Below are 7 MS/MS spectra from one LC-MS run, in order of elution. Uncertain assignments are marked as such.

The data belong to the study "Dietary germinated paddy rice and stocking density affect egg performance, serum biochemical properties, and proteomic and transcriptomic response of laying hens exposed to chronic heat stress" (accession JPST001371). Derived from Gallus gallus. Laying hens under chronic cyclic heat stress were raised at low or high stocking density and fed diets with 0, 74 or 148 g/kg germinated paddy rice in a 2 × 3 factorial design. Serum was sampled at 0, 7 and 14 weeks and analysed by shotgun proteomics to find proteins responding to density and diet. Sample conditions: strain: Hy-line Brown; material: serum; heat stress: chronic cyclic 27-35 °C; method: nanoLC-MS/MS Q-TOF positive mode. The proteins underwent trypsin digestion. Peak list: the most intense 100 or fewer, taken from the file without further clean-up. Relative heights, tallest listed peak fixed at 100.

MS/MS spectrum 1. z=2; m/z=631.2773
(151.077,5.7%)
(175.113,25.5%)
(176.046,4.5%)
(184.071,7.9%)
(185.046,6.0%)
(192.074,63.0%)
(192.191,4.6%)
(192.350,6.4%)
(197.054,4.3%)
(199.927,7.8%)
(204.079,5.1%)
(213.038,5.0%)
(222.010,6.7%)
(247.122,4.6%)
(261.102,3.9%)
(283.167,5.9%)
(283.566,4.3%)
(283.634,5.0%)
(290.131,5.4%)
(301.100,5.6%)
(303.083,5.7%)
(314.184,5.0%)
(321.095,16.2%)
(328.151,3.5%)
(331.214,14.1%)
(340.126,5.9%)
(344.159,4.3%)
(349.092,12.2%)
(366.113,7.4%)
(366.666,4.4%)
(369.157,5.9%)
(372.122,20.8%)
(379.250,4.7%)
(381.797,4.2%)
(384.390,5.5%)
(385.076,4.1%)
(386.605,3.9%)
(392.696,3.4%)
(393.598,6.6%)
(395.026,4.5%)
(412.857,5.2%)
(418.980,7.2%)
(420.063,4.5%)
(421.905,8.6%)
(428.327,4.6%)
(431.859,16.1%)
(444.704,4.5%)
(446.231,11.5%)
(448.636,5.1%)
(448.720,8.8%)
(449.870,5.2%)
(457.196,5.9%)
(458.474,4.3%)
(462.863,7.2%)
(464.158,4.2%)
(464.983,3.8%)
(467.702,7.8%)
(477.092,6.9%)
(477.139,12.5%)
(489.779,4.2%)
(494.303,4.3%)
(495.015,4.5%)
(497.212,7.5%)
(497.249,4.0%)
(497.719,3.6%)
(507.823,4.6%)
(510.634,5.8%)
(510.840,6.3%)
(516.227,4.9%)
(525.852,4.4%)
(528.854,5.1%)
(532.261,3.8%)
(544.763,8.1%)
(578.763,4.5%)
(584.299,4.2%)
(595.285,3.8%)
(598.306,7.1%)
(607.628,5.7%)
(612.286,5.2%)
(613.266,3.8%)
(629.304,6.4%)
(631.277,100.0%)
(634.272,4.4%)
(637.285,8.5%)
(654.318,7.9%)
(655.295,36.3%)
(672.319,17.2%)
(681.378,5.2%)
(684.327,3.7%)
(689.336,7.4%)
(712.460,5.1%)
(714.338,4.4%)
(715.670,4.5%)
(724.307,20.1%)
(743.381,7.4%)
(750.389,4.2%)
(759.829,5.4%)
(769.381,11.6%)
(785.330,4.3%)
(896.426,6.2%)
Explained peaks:
175.113: y1
314.184: y2-17
321.095: a2
328.151: y5-17^2
349.092: b2
446.231: y3
448.720: y7-17^2
477.139: b3
631.277: precursor^2
655.295: y5-17
672.319: y5
896.426: y7-17
Sequence: C[+71.0371]C[+71.0371]QLPEDRR
How sure: 0.90
Next best: -
Neutral mass: 1260.540 Da

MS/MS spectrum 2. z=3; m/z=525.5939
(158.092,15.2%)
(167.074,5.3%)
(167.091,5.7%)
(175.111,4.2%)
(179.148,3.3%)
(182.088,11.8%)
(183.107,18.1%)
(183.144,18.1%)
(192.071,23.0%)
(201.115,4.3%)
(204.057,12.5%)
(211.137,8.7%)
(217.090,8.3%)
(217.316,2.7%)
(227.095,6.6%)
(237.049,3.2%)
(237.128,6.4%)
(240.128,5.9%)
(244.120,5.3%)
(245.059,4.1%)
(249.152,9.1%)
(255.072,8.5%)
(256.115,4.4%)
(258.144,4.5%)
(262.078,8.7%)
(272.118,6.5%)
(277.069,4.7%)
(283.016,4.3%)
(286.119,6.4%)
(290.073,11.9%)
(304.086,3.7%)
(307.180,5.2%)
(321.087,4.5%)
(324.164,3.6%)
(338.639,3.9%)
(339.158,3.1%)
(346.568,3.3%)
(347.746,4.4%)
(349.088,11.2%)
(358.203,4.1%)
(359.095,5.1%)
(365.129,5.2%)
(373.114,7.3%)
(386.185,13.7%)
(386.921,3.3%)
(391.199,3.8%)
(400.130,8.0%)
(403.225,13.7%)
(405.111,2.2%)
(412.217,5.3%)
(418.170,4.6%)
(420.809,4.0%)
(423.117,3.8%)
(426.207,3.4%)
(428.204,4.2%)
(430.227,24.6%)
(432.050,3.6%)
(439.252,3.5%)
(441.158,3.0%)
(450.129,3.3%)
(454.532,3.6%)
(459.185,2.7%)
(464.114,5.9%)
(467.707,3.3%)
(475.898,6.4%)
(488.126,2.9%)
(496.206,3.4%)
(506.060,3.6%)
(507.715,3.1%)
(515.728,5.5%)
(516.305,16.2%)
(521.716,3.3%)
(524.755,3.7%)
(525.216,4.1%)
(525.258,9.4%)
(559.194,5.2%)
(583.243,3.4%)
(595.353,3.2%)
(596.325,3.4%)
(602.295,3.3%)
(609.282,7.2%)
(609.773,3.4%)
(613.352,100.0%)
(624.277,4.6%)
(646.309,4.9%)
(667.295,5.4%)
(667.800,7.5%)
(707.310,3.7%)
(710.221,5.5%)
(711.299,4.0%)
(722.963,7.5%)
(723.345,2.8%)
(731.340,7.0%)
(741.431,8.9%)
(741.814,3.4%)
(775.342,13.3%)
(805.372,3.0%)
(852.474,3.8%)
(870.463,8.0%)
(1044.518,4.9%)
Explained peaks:
158.092: y1-17
175.111: y1
307.180: y5^2
386.185: y3-17
403.225: y3
418.170: internal KDC[+71.0371]
464.114: internal DC[+71.0371]C[+71.0371]
516.305: y4
521.716: b8-17^2
595.353: y5-18
596.325: y5-17
609.773: y9^2
613.352: y5
667.295: y10^2
667.800: y10^2+i
731.340: y11^2
741.431: y6
852.474: y7-18
870.463: y7
1044.518: y8
Sequence: IKDC[+71.0371]C[+71.0371]EKPIVER
How sure: 0.90
Next best: -
Neutral mass: 1573.760 Da

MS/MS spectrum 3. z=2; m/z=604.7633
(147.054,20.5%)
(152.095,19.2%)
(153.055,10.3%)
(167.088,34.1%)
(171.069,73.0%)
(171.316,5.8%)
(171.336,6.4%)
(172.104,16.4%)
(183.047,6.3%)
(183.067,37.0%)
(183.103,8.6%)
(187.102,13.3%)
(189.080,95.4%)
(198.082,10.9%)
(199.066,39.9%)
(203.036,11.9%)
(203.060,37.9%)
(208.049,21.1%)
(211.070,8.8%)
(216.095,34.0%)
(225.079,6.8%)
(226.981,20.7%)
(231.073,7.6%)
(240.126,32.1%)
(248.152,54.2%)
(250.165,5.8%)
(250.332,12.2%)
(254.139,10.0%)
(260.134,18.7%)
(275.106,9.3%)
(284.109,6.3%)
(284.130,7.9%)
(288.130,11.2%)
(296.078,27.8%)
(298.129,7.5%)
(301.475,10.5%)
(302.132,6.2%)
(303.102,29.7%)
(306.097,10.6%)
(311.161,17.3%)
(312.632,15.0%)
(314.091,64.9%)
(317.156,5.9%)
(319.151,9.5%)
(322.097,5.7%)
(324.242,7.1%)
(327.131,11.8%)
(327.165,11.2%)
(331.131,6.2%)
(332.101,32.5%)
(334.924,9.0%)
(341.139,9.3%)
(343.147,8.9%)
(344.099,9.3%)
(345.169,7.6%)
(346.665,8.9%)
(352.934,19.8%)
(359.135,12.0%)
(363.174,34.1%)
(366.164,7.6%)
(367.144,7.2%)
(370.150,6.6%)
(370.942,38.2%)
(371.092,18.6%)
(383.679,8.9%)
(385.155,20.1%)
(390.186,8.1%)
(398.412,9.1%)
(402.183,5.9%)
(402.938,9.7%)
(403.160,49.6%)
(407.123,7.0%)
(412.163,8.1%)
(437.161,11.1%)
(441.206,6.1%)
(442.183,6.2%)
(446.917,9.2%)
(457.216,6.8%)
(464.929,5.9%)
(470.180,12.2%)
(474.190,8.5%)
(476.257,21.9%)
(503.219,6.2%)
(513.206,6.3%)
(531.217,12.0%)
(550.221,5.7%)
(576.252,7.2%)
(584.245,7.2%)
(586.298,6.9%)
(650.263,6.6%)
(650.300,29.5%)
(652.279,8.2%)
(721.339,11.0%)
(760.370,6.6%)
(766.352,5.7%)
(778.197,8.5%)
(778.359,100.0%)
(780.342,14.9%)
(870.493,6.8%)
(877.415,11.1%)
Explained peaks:
189.080: a2
199.066: b2-18
248.152: y2
303.102: internal GAC[+71.0371]
314.091: b3-18
332.101: b3
343.147: internal DVGA
345.169: y3-18
363.174: y3
470.180: b5-18
474.190: internal AC[+71.0371]LD
476.257: y4
531.217: y10-18^2
650.300: y5
721.339: y6
760.370: y7-18
778.359: y7
877.415: y8
Sequence: ESDVGAC[+71.0371]LDTK
How sure: 0.90
Next best: -
Neutral mass: 1207.512 Da

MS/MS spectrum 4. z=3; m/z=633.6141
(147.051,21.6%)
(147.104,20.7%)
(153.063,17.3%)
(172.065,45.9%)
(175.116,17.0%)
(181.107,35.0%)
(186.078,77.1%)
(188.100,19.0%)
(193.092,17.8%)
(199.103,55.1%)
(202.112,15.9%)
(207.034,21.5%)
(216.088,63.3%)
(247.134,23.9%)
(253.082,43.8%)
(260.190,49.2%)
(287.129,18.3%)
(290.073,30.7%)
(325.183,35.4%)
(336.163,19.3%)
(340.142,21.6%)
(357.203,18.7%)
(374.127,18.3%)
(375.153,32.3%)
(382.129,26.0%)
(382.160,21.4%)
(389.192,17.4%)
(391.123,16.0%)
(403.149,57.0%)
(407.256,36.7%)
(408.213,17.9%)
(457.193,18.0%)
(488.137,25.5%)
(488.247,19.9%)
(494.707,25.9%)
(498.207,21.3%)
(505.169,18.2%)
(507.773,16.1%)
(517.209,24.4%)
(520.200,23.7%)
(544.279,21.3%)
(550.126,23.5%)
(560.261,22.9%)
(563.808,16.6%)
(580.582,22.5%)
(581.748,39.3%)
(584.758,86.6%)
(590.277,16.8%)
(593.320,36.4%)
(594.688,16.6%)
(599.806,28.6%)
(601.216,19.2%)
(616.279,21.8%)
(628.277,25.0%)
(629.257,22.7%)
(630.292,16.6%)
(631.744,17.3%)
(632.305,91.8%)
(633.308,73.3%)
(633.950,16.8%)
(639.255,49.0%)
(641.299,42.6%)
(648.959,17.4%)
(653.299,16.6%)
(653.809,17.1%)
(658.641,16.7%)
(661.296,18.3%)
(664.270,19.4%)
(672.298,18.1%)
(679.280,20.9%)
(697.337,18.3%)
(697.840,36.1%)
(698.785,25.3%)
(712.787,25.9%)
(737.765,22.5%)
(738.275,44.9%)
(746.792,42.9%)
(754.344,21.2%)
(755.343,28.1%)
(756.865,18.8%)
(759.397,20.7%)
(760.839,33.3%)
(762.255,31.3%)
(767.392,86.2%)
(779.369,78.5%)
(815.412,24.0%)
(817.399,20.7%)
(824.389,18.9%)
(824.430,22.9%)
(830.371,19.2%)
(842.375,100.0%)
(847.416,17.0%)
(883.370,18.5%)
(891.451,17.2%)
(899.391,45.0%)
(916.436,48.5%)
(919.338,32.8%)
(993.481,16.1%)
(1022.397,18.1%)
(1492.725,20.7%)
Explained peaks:
188.100: a2
260.190: y2
403.149: internal C[+71.0371]DL
407.256: y3
488.137: b4-17
584.758: y10^2
593.320: y5
601.216: b5-17
641.299: y11^2
697.840: y12^2
738.275: b13-17^2
746.792: b13^2
755.343: y13^2
779.369: y7
842.375: y14^2
899.391: y15^2
916.436: y8
Sequence: TNC[+71.0371]DLLHDHGEADFLK
How sure: 0.90
Next best: -
Neutral mass: 1897.820 Da

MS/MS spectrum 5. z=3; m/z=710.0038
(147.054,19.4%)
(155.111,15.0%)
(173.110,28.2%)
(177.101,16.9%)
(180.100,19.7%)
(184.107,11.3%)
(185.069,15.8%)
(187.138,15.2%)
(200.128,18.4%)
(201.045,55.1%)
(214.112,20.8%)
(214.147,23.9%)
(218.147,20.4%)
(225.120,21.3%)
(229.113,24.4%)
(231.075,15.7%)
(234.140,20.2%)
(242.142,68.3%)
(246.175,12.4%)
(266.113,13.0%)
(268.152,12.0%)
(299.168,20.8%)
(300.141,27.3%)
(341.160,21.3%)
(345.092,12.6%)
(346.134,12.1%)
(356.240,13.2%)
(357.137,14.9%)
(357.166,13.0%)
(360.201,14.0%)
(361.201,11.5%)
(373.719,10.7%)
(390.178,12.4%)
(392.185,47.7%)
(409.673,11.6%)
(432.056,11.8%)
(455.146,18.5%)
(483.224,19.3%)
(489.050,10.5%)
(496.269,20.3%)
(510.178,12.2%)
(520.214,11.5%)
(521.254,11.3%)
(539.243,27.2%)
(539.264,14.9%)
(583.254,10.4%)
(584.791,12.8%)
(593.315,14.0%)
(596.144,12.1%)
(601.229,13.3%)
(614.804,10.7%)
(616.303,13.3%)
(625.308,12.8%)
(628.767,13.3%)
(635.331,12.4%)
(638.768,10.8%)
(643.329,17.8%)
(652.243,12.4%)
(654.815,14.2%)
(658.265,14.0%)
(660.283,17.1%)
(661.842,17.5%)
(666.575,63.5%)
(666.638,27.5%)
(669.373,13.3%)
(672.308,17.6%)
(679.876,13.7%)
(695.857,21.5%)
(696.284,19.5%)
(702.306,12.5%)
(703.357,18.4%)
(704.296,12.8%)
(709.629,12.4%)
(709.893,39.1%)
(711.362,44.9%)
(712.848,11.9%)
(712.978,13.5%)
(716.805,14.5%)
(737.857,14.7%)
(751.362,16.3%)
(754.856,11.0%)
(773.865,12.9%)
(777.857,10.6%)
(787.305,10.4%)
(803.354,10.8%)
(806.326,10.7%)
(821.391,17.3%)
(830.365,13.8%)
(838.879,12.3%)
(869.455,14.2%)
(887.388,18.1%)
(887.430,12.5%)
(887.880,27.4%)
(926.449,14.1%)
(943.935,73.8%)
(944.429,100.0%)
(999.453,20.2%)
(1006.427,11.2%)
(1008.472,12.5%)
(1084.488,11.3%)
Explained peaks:
214.147: a2
218.147: y2
225.120: b2-17
242.142: b2
392.185: y3
539.264: y4
638.768: y11^2
654.815: b12-17^2
672.308: y17^3
702.306: y5
716.805: y12^2
803.354: y6
821.391: y14-18^2
830.365: y14^2
887.388: y15^2
887.880: y15^2+i
943.935: y16^2
944.429: y8-17
999.453: y17-17^2
Sequence: LQLNNLRAEDTGTYFC[+71.0371]AK
How sure: 0.90
Next best: -
Neutral mass: 2126.990 Da

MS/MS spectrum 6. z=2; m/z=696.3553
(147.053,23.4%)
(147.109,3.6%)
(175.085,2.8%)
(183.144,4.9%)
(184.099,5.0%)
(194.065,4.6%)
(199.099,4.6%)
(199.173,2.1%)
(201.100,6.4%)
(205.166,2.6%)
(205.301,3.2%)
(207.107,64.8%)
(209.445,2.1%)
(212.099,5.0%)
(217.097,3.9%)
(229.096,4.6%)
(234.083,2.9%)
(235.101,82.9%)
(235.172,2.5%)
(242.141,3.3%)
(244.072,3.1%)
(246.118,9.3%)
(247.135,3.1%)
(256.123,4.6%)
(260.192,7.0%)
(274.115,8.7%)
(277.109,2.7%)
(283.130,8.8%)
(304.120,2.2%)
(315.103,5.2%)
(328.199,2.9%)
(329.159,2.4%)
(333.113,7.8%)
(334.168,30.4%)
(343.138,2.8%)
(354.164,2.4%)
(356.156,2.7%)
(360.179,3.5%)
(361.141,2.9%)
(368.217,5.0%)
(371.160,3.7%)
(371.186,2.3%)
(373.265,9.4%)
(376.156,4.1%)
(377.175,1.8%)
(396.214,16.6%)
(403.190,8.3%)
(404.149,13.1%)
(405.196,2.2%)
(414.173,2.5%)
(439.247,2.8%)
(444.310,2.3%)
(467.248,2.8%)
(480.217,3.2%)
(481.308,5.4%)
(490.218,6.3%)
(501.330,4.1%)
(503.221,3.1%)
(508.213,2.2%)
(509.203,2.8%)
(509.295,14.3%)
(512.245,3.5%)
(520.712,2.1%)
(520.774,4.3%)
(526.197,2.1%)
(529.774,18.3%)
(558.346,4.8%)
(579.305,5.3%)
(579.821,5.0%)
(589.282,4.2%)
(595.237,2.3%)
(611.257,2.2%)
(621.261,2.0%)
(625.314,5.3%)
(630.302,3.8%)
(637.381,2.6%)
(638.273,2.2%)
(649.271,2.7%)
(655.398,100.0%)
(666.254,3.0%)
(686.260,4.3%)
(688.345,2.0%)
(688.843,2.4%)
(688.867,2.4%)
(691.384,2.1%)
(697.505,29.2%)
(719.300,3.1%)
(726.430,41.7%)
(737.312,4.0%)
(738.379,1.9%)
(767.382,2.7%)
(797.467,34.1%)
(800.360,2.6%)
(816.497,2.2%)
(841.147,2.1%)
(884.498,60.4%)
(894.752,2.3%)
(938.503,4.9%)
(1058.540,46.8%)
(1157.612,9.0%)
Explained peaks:
147.109: y1
207.107: a2
212.099: internal PGG
217.097: b2-18
235.101: b2
242.141: internal GAL
246.118: internal VC[+71.0371]-28
247.135: internal FV
260.192: y2
274.115: internal VC[+71.0371]
283.130: internal APGG
315.103: internal C[+71.0371]SA-18
328.199: y7^2
333.113: internal C[+71.0371]SA
334.168: b3
343.138: internal VC[+71.0371]S-18
361.141: internal VC[+71.0371]S
373.265: y3
396.214: internal PGGAL
404.149: internal C[+71.0371]SAA
444.310: y4
480.217: a4
501.330: y5
508.213: b4
509.295: internal PGGALL
520.774: y11-18^2
529.774: y11^2
558.346: y6
579.305: y12^2
595.237: b5
655.398: y7
719.300: b7-18
726.430: y8
737.312: b7
797.467: y9
884.498: y10
1058.540: y11
1157.612: y12
Sequence: SFVC[+71.0371]SAAPGGALLK
How sure: 0.90
Next best: -
Neutral mass: 1390.696 Da

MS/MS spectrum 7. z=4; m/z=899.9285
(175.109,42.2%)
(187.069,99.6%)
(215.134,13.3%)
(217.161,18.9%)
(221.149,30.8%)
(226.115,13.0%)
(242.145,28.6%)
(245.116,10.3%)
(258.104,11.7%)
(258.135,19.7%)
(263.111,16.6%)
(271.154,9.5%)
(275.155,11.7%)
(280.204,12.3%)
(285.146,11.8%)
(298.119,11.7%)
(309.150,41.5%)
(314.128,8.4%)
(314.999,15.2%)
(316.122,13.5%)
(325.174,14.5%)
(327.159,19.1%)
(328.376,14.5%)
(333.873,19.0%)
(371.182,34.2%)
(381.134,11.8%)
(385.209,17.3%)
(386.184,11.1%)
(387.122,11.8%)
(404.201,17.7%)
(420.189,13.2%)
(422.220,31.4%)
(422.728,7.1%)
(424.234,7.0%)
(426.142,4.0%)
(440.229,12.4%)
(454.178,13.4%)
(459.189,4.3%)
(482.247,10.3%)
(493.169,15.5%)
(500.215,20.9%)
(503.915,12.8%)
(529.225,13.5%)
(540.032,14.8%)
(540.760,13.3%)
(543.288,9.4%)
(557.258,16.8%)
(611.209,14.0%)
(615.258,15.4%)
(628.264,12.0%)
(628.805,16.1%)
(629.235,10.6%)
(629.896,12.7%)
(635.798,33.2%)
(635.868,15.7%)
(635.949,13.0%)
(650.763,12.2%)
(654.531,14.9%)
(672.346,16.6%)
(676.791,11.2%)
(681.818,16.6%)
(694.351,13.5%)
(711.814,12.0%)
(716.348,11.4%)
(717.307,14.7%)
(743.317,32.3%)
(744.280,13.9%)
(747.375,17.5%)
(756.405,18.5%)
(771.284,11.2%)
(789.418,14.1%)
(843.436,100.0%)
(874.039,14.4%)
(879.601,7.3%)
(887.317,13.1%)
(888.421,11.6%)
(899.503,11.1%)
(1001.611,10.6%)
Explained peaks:
226.115: internal PGA
242.145: b3
258.135: y2-17
325.174: internal VPGA
327.159: internal PGAT
371.182: b4
404.201: y3
422.220: y8^2
422.728: y8^2+i
557.258: b5
628.805: y12-18^2
672.346: y6-17
743.317: b7
843.436: y8
Sequence: GAIEWEGIESGSVEQAVAKFFSASC[+71.0371]VPGATIEQK
How sure: 0.60
Next best: -
Neutral mass: 3595.685 Da